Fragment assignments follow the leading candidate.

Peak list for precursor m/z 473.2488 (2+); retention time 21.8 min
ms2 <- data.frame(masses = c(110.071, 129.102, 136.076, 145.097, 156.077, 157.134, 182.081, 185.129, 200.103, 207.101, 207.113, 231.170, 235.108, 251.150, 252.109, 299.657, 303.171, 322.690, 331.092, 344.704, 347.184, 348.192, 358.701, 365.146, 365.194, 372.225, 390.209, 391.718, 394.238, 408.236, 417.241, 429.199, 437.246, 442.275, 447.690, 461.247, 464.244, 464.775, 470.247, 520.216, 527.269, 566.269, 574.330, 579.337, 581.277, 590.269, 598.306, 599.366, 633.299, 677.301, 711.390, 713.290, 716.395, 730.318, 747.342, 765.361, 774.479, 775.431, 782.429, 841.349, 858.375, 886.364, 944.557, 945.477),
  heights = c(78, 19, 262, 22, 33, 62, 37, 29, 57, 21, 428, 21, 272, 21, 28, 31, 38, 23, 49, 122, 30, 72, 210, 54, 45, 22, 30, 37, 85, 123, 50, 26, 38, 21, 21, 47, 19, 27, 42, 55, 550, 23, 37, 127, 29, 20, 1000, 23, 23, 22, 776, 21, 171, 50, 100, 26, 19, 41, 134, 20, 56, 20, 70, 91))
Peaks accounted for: imm H (110.071) | imm Y (136.076) | y1 (156.077) | AI-CO internal (157.134) | AI internal (185.129) | a2 (207.113) | b2 (235.108) | y6 2+ (299.657) | b3 (348.192) | y8 2+ (391.718) | precursor-H2O 2+ (464.244) | y4 (470.247) | y5 (527.269) | y6-NH3 (581.277) | y6 (598.306) | y7 (711.390) | y8 (782.429)
Sequence: YAIAGGRTH (0.99)
Elemental formula: C41H64N14O12; Share of listed intensity explained: 63%; Cleavages seen: 6 of 8; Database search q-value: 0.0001; Source protein: Tyrosine-protein kinase SYK (SYK, P43405); Stretches of unproven order: G6-T8

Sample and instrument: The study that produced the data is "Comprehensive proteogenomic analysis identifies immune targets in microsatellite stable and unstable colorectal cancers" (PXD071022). Origin (species): Homo sapiens. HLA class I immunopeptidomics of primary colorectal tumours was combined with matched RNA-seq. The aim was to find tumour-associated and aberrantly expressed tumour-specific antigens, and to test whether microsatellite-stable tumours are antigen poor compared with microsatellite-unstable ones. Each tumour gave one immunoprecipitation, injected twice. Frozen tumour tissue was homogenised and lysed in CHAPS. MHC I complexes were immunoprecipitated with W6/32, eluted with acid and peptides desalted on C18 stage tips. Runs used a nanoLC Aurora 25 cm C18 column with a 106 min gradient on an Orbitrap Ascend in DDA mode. The sample: material: primary tumor tissue (colon); clinical group: colorectal adenocarcinoma; extract: HLA class I peptides (W6/32 immunoprecipitation). Protease treatment was omitted before the peptides were measured. Acquired on Orbitrap Ascend.